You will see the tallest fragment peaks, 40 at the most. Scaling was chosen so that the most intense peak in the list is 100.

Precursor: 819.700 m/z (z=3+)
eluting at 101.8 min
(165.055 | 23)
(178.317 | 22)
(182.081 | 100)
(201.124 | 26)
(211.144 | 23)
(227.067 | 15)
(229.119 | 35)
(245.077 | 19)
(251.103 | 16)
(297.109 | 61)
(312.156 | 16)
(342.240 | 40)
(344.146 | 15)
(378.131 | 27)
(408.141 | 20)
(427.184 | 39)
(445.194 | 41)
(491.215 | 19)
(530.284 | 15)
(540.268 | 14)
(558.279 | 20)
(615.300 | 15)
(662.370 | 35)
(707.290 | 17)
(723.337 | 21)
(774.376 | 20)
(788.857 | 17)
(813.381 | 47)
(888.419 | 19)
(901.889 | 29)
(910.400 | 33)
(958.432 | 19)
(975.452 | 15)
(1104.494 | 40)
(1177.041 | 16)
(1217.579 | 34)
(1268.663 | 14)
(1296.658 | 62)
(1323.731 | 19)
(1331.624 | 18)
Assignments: y1 182.08, int. DL-CO 201.12, int. ED-H2O 227.07, int. DL 229.12, int. ED 245.08, y2 297.11, int. VED 344.15, y3-H2O 408.14, b13²⁺ 723.34, b7 774.38, b14²⁺ 788.86, b8 888.42, b16-NH3²⁺ 901.89, b16²⁺ 910.40, b9-NH3 958.43, b9 975.45, b10 1104.49, b11 1217.58, b12 1331.62
Leading candidate: TAERTSQNSELNNMQDLVEDY (99%)
Chemical formula: C99H157N29O42S
Calculated mass: 2456.0762 Da
Intensity explained: 51%
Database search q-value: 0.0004
Taxon: Homo sapiens
Observed mass: 2456.078 Da

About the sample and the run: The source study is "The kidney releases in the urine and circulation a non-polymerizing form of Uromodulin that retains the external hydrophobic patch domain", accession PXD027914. Taxonomy: Homo sapiens. Conditions of this sample: method: Orbitrap Fusion Lumos, chymotrypsin digest, EThcD. Peptides were produced with chymotrypsin as the protease. Ions fragmented via HCD.